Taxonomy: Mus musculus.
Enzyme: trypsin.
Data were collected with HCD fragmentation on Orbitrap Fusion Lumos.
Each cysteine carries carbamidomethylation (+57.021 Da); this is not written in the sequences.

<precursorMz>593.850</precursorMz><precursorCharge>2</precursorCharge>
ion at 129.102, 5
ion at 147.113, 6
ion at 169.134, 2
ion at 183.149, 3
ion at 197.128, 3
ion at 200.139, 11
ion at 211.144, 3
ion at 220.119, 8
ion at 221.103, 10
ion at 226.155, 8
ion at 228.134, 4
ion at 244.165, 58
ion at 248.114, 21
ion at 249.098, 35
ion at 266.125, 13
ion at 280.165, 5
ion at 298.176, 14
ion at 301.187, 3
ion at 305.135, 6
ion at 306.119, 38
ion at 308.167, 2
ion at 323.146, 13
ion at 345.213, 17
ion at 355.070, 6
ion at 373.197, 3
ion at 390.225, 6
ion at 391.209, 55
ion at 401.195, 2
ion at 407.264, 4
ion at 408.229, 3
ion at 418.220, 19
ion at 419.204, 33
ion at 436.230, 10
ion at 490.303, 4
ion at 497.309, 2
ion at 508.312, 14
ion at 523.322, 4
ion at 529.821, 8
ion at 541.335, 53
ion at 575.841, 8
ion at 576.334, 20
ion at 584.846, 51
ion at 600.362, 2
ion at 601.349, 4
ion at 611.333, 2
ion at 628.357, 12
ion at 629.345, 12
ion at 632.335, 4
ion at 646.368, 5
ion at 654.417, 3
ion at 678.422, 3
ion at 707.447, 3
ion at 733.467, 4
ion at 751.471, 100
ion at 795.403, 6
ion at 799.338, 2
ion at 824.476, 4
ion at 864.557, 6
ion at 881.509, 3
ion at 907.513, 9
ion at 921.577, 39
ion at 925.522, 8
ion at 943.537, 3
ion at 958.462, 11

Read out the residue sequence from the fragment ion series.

The precursor, m/z 593.850 with charge state 2+, has neutral mass 1185.685 Da.

Stepping through the y ions from the C-terminus, beginning from water plus a proton (19.018):
y1 147.113: +128.095 = K
y2 244.165: +97.052 = P
y3 345.213: +101.048 = T
y5 541.335: +196.122 = a gap that may be P + V (this step gives no order)
y6 654.417: +113.082 = L/I
y7 751.471: +97.054 = P
y8 864.557: +113.086 = L/I
y9 921.577: +57.020 = G
From the last y ion to the whole peptide (MH+): 265.12 = a gap that may be H + Q (this step gives no order)

b ladder from the N-terminus, baseline proton = 1.007:
b2 266.125: +265.118 = a gap that may be H + Q (this step gives no order)
b3 323.146: +57.021 = G
b4 436.230: +113.084 = L/I
b6 646.368: +210.138 = a gap that may be L/I + P (this step gives no order)
b ion 943.537: +297.169 = residues left unassigned
From the final b ion to the full peptide (MH+, water subtracted): 225.15 = a gap that may be K + P (this step gives no order)

These singly charged ions give only part of the sequence: {265.118}GLPL{196.122}TPK. Mass does not tell L from I, so L stands for either.

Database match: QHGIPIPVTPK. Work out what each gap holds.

265.118: QH, 265.117 by calculation
196.122: PV, 196.121 by calculation
The whole peptide comes to 1185.687 Da, against 1185.685 measured.

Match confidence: very high
Labelled peaks:
| m/z | ion |
|---|---|
| 147.113 | y1 +K |
| 244.165 | y2 +P |
| 345.213 | y3 +T |
| 541.335 | y5 +PV |
| 654.417 | y6 +I |
| 751.471 | y7 +P |
| 864.557 | y8 +I |
| 921.577 | y9 +G |
| 529.821 | y10++ +H |
| 266.125 | b2 +QH |
| 323.146 | b3 +G |
| 436.230 | b4 +I |
| 646.368 | b6 +PI |
| 943.537 | b9 +PVT |
| 129.102 | y1-H2O |
| 226.155 | y2-H2O |
| 523.322 | y5-H2O |
| 733.467 | y7-H2O |
| 248.114 | b2-H2O |
| 249.098 | b2-NH3 |
| 305.135 | b3-H2O |
| 306.119 | b3-NH3 |
| 418.220 | b4-H2O |
| 419.204 | b4-NH3 |
| 628.357 | b6-H2O |
| 629.345 | b6-NH3 |
| 824.476 | b8-H2O |
| 925.522 | b9-H2O |
| 584.846 | prec-H2O++ |
| 169.134 | int(PV-CO) |
| 183.149 | int(IP-CO) |
| 197.128 | int(PV) |
| 211.144 | int(IP) |
| 280.165 | int(PVT-H2O) |
| 298.176 | int(PVT) |
| 407.264 | int(PIPV) |
| 508.312 | int(PIPVT) |